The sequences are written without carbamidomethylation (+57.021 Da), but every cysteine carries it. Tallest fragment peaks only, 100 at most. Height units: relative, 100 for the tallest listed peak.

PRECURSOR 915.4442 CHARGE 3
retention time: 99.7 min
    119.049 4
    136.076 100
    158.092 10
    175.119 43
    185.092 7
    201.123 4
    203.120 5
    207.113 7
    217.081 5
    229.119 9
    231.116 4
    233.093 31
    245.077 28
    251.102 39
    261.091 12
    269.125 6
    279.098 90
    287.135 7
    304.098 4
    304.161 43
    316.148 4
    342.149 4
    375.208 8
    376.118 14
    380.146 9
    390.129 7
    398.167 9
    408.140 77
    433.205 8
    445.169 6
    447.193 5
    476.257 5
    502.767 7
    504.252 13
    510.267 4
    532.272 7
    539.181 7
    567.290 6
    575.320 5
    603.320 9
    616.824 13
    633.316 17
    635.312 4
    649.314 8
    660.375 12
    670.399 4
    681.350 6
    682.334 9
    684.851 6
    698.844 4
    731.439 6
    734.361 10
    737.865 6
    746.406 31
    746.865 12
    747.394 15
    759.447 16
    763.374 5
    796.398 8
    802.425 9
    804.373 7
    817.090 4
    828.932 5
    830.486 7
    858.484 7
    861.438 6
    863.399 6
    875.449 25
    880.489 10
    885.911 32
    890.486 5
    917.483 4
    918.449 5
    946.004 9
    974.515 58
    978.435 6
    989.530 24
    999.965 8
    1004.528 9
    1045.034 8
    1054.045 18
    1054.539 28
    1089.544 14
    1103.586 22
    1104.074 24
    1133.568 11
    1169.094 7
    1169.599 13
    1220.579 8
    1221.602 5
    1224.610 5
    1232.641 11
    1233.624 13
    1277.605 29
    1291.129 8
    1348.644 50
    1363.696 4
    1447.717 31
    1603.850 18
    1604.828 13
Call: YDEMVESMK(+28.03)K(+28.03)VAGMDVELTVEER
Match confidence: probable, 90%
Competing matches: none close
Chemical formula: C117H194N28O41S3
Calculated monoisotopic mass: 2743.3118 Da
Mass error: -0.4 ppm
Bond coverage: 22 of 22
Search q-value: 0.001
Source protein: 14-3-3 protein epsilon (Ywhae, P62259)
Neutral mass: 2743.311 Da
Order not fixed by the main ion series: none
Ions assigned: 136.076 -> imm(Y) | 279.098 -> b2 | 408.140 -> b3 | 974.515 -> y8 | 1348.644 -> y12 | 304.161 -> y2 | 175.119 -> y1 | 251.102 -> a2 | 885.911 -> b15++ | 746.406 -> y6 | 1447.717 -> y13 | 1277.605 -> y11 | 1054.539 -> y18++ isotope | 245.077 -> DE internal | 875.449 -> y7 | 989.530 -> y17++ | 1103.586 -> y19++ | 1054.045 -> y18++ | 1603.850 -> y14 | 633.316 -> y5 | 1089.544 -> y9 | 376.118 -> DEM internal | 504.252 -> ESMK(+28.03) internal | 1169.599 -> y20++ isotope | 1233.624 -> y21++ | 261.091 -> b2-H2O | 734.361 -> b12++ | 880.489 -> y15++ | 158.092 -> y1-NH3 | 229.119 -> VE internal | 946.004 -> y16++ | 802.425 -> y14++ | 380.146 -> a3 | 649.314 -> b10++ | 1045.034 -> y18-H2O++ | 375.208 -> SMK(+28.03) internal | 433.205 -> y3 | 1291.129 -> y22++ | 999.965 -> b17++ | 1220.579 -> y10 | 287.135 -> y2-NH3 | 1169.094 -> y20++ | 532.272 -> y4 | 539.181 -> b4 | 390.129 -> b3-H2O | 1224.610 -> y21-H2O++ | 217.081 -> ES internal | 203.120 -> MV-CO internal | 447.193 -> MVES internal | 316.148 -> VES internal | 698.844 -> b11++ | 231.116 -> MV internal | 201.123 -> TV internal | 304.098 -> GMD internal

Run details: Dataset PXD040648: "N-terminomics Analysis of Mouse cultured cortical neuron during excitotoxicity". Organism(s): Mus musculus. Conditions of this sample: strain: C57BL/6; material: primary cortical neurons (embryonic, 7 days in vitro); medium: neurobasal medium with B27; extract: N-terminal peptide enrichment (TAILS); fraction: fraction 2. Protein digestion was performed with trypsin. Fragment spectra were generated by HCD and measured on LTQ Orbitrap.